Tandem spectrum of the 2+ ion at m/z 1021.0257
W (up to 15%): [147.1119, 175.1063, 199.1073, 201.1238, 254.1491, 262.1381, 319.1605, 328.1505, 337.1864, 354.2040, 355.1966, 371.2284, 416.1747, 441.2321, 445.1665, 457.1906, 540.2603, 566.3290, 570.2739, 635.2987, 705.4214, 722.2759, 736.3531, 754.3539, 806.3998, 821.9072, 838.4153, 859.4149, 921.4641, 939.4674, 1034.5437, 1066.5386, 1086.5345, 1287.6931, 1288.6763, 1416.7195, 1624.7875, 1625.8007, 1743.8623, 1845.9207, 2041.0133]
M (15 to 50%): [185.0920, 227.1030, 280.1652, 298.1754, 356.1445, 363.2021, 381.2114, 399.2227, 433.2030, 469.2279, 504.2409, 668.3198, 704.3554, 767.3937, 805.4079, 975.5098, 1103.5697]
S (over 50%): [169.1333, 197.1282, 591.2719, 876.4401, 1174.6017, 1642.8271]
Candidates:
#1 PVTTPEEIAQVATISANGDK, 99%
Elemental formula: C87H145N23O33 | Theoretical neutral mass: 2040.0375 Da | Cleavages seen: 17 of 19 | Protein match: 60 kDa heat shock protein, mitochondrial (HSPD1, P10809) | Position in protein: 161-180 | Species: Homo sapiens | Observed mass: 2040.037 Da
Peaks accounted for:
| m/z | ion |
|---|---|
| 1642.8271 | y16 |
| 169.1333 | a2 |
| 591.2719 | y6 |
| 1174.6017 | y12 |
| 876.4401 | y9 |
| 197.1282 | b2 |
| 298.1754 | b3 |
| 356.1445 | internal-PEE |
| 381.2114 | b4-H2O |
| 975.5098 | y10 |
| 280.1652 | b3-H2O |
| 469.2279 | internal-PEEI |
| 399.2227 | b4 |
| 805.4079 | y8 |
| 504.2409 | y5 |
| 704.3554 | y7 |
| 227.1030 | internal-PE |
| 1103.5697 | y11 |
| 668.3198 | internal-PEEIAQ |
| 433.2030 | y4 |
| 1287.6931 | y13 |
| 1625.8007 | y16-NH3 |
| 1086.5345 | y11-NH3 |
| 1743.8623 | y17 |
| 199.1073 | internal-TP |
| 319.1605 | y3 |
| 1416.7195 | y14 |
| 754.3539 | b7 |
| 457.1906 | internal-TPEE |
| 201.1238 | internal-VT |
| 147.1119 | y1 |
| 416.1747 | y4-NH3 |
| 736.3531 | b7-H2O |
| 328.1505 | internal-TPE |
| 371.2284 | a4 |
| 821.9072 | y16++ |
| 1066.5386 | b10 |
| 859.4149 | y9-NH3 |
| 262.1381 | y2 |

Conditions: The origin of the sample is Homo sapiens. Experimental condition: material: cells; extract: streptavidin pull-down of biotinylated proteins. The proteins underwent trypsin digestion. Data acquired on Q Exactive HF. Where isotope peaks gave a fragment's charge, it was converted to its singly charged m/z.